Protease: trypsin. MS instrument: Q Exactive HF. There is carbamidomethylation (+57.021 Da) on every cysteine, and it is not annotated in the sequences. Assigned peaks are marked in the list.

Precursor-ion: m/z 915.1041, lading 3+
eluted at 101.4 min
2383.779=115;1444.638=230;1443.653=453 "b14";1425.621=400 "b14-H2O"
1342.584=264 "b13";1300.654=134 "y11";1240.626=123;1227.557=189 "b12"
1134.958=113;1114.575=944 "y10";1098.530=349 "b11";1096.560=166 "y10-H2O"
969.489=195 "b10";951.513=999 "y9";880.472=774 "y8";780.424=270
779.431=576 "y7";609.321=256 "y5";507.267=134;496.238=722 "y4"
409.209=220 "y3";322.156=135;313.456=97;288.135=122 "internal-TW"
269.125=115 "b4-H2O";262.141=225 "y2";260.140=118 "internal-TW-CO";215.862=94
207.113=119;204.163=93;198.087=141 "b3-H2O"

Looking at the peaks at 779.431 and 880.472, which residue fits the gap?
Spacing 101.041 -> threonine (T), residue mass 101.048.

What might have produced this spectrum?
AGSAFAVHDLEEDTWYATGILSFDK, probability 99%

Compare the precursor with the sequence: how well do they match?
Computed m/z 915.1011, giving +3.3 ppm error.